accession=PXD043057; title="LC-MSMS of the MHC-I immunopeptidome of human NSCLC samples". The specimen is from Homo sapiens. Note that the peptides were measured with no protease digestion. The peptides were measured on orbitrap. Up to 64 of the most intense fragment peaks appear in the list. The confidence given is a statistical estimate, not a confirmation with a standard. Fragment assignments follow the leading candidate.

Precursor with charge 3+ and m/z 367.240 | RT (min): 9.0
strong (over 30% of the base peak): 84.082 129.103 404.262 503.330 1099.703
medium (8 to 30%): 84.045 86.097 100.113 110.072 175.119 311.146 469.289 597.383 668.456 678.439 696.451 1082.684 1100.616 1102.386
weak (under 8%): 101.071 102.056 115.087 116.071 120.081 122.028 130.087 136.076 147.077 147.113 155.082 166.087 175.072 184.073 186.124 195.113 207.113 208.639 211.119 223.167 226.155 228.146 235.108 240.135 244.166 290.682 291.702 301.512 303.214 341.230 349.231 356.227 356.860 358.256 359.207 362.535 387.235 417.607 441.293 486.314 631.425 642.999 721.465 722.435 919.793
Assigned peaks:
  84.045 immonium Q-NH3
  84.082 immonium K-NH3
  86.097 immonium L/I
  101.071 immonium Q
  175.119 y1
  211.119 b2-NH3
  228.146 b2
  290.682 b5-NH3 2+
  303.214 y2
  341.230 b3
  356.227 QKV internal
  387.235 y3-NH3
  404.262 y3
  441.293 a4
  469.289 b4
  503.330 y4
  597.383 b5
  631.425 y5
  668.456 a6
  678.439 b6-H2O
  696.451 b6
  1099.703 precursor
ID: ARIQKVTKR [0.99]
Modifications: none; Chemical formula: C47H90N18O12; Theoretical neutral mass: 1098.6986 Da; Bond coverage: 7 of 8; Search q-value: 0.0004; From protein: ADP-ribosylation factor-binding protein GGA3 (GGA3, Q9NZ52); Residues: 206-214; Protein's organism: Homo sapiens; Order not shown by the fragments: A1-R2